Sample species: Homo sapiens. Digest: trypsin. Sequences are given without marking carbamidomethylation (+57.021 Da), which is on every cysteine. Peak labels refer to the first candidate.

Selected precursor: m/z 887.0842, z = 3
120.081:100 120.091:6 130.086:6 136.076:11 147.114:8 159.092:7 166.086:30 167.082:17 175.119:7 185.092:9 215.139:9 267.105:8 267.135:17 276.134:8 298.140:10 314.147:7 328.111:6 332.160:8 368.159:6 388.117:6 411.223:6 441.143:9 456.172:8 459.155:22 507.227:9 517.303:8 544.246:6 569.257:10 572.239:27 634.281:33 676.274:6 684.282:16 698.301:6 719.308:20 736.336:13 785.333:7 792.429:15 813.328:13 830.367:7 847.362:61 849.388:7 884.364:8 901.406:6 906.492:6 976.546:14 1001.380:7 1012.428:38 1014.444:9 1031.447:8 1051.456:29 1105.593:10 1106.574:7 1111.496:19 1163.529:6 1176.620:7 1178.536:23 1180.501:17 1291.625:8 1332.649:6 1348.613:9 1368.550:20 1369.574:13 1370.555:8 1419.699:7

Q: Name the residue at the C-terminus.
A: It is lysine (K).

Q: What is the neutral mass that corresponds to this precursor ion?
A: From (m/z − 1.00728) × 3 we get 2658.231 Da.

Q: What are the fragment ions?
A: y(1) +K (147.114), y(5) (517.303), y(7) +FQ (792.429), y(9) +AL (976.546), y(10) +Q(deam) (1105.593), y(11) +A (1176.620), y(13) +QD (1419.699), b(3) +DPD (328.111), b(5) +AG (456.172), b(6) +I (569.257), b(7) +D (684.282), b(8) +E (813.328), b(9) +A (884.364), b(10) +Q (1012.428), b(11) +V (1111.496), y(1)-17 (130.086), a(2) (185.092), a(8) (785.333), Imm-F (120.081)

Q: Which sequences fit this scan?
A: DPDAGIDEAQVEQDAQ(deam)ALFQAGELK
ID confidence: fairly high, 95%

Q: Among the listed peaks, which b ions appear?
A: b3, b5, b6, b7, b8, b9, b10 and b11.

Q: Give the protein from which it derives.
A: Annexin A5 (ANXA5, P08758), residues 162 to 186.

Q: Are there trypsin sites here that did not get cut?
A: No.

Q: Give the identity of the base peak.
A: The ion observed at m/z 120.081 is Imm-F. It represents the immonium ion of phenylalanine.